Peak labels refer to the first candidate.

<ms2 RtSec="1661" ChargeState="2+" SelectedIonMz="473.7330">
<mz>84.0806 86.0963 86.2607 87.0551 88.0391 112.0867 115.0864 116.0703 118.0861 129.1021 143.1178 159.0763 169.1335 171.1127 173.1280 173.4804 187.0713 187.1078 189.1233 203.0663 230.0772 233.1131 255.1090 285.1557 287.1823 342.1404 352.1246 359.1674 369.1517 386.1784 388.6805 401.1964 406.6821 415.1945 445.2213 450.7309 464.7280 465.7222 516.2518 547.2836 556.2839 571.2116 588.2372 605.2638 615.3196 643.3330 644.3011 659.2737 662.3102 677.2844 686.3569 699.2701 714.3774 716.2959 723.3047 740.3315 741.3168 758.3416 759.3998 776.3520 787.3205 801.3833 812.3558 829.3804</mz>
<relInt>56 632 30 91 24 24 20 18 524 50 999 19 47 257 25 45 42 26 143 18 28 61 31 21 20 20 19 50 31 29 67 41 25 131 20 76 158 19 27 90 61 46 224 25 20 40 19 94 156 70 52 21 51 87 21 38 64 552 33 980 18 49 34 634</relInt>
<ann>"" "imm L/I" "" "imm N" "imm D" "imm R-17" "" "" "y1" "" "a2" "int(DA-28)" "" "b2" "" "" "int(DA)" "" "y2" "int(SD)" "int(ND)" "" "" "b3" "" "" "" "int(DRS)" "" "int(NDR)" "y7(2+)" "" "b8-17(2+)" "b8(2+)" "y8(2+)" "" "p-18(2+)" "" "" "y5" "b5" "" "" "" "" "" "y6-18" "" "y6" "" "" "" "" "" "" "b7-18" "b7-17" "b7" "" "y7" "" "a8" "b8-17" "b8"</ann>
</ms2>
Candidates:
1. GLNDRSDAV (prob. 99%)
Modifications: none
Molecular formula: C37H63N13O16
Calculated monoisotopic mass: 945.4516 Da
Error: -0.1 ppm
Bond coverage: 7 of 8
Protein: Condensin complex subunit 3 (NCAPG, Q9BPX3)
Location: 253-261
Species: Homo sapiens
Observed mass: 945.451 Da

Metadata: Species sampled: Homo sapiens. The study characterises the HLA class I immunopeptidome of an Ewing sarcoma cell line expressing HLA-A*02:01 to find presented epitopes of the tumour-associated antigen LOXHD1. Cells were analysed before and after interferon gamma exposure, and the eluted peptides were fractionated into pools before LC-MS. The sample: run type: fraction series; strain: SK-N-MC expressing HLA-A*02:01; material: cells; health: Ewing sarcoma; treatment: interferon gamma; dose: 100 IU/mL; time: 24 h; extract: HLA class I peptides (bb7.2 immunoprecipitation); fraction: 10. Proteolytic digestion was not part of the sample preparation. Instrument: Orbitrap Fusion (fragmentation by HCD).